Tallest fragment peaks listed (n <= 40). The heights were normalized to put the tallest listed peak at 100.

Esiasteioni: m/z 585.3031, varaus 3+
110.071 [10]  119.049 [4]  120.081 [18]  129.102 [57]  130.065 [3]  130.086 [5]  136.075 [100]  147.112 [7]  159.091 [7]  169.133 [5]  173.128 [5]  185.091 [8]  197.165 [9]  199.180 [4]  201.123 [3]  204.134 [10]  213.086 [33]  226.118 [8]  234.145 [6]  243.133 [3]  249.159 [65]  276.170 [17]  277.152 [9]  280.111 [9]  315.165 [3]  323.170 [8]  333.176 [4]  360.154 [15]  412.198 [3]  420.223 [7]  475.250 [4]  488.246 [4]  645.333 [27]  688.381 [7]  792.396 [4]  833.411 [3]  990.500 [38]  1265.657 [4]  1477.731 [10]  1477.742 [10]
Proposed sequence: YLPDFKPTFPQWSK [99%]
Mods: none
Molecular formula: C87H120N18O21
Cleavages seen: 8 of 13
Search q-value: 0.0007
Precursor neutral mass: 1752.887 Da
Order taken from the database: Y1-L2, P3-D4, F5-K6, P7-T8, P10-Q11
Fragment annotation:
* 120.081 = immonium F
* 129.102 = y1-H2O
* 130.086 = y1-NH3
* 136.075 = immonium Y
* 147.112 = y1
* 159.091 = immonium W
* 185.091 = int. PD-CO
* 213.086 = int. PD
* 226.118 = int. PQ
* 234.145 = y2
* 249.159 = a2
* 276.170 = int. FK
* 277.152 = b2
* 323.170 = y5++
* 360.154 = int. PDF
* 412.198 = int. PQW
* 420.223 = y3
* 488.246 = int. PDFK
* 645.333 = y5
* 792.396 = y6
* 990.500 = y8
* 1265.657 = y10
* 1477.742 = y12

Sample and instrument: Taxon: Saccharomycopsis capsularis. The sample: strain: CBS5638; material: cells; time: 3 days (vegetative growth); medium: YPD agar. Proteolytic enzyme: trypsin. The measurements were made on Q Exactive. Where isotope peaks gave a fragment's charge, it was converted to its singly charged m/z.